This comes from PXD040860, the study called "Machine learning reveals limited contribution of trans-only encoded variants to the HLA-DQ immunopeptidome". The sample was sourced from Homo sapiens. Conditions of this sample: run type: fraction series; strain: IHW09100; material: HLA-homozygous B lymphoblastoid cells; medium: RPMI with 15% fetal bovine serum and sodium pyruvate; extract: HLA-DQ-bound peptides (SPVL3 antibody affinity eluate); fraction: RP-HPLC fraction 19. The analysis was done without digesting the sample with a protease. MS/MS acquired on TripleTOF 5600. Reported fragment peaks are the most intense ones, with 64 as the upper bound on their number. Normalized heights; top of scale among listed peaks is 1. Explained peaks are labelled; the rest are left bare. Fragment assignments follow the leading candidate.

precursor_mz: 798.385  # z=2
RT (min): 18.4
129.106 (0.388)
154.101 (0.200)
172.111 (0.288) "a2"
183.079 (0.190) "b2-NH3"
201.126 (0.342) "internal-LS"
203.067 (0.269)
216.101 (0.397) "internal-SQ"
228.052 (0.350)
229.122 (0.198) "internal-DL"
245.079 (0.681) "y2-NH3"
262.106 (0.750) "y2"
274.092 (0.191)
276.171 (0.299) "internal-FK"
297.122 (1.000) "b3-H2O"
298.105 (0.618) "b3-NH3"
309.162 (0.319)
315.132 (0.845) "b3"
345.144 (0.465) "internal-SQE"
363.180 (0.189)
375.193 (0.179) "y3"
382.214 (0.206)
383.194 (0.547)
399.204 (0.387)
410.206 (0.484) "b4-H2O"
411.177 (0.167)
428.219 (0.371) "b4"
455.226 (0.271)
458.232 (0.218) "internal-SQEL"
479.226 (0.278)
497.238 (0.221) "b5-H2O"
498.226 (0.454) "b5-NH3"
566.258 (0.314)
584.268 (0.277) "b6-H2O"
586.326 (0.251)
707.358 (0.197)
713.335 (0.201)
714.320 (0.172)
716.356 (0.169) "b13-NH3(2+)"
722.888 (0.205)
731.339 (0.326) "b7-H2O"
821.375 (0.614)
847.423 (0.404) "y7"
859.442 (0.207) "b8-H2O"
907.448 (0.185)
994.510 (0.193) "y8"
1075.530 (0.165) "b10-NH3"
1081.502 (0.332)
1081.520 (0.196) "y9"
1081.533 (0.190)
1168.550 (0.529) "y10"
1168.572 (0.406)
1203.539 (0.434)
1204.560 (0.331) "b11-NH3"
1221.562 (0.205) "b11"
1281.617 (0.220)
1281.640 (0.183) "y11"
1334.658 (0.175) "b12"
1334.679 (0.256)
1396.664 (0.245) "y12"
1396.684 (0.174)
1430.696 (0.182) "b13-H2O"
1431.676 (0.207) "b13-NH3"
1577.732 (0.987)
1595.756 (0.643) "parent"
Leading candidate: QADLSSFKSQELNE, very high, 99%
PTMs: none
Monoisotopic mass: 1594.7475 Da
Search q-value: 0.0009
Protein match: Low affinity immunoglobulin epsilon Fc receptor (FCER2, P06734)
Precursor neutral mass: 1594.755 Da
Order not shown by the fragments: Q1-A2, K8-E11, N13-E14